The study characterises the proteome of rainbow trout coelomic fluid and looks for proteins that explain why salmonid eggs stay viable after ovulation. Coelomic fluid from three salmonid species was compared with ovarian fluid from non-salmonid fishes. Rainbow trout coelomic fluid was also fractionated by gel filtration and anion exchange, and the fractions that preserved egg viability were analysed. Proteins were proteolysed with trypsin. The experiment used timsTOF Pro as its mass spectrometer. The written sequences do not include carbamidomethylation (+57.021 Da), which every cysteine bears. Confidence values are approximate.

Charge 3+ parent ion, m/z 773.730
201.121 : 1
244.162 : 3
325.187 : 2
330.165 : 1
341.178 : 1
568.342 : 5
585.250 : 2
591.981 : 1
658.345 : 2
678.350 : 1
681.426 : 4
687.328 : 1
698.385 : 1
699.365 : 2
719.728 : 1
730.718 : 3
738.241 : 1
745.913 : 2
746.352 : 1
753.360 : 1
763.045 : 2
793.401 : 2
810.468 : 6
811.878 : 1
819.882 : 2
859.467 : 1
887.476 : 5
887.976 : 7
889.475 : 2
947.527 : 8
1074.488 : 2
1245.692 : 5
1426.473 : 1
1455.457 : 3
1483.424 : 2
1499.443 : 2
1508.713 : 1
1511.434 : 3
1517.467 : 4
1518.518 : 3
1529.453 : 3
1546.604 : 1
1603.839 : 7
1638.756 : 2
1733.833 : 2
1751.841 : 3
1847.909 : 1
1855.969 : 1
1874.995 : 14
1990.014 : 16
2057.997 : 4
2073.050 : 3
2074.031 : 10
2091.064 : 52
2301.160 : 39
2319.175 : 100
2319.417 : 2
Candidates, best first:
1. EVTDTGIDKDGLQHELPLNPK - 0.99
Calculated monoisotopic mass: 2318.1754 Da
Share of listed intensity explained: 75%
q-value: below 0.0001
Order not shown by the fragments: G6-I7, D8-D10, G11-Q13, P17-N19, P20-K21
Ions assigned:
| m/z | ion |
|---|---|
| 2319.175 | parent |
| 2091.064 | y19 |
| 1990.014 | y18 |
| 1874.995 | y17 |
| 2074.031 | y19-NH3 |
| 947.527 | y8 |
| 1603.839 | y14 |
| 887.976 | y16^2+ isotope |
| 810.468 | y7 |
| 568.342 | y5 |
| 1245.692 | y11 |
| 887.476 | y16^2+ |
| 681.426 | y6 |
| 2057.997 | b19-H2O |
| 244.162 | y2 |
| 2073.050 | y19-H2O |
| 730.718 | y20^3+ |
| 1751.841 | b16 |
| 1638.756 | b15 |
| 1733.833 | b16-H2O |
| 1074.488 | b10 |
| 819.882 | b15^2+ |
| 325.187 | int PLN |
| 585.250 | b6-H2O |
| 341.178 | y3-NH3 |
| 746.352 | b14-H2O^2+ |
| 201.121 | a2 |
| 330.165 | b3 |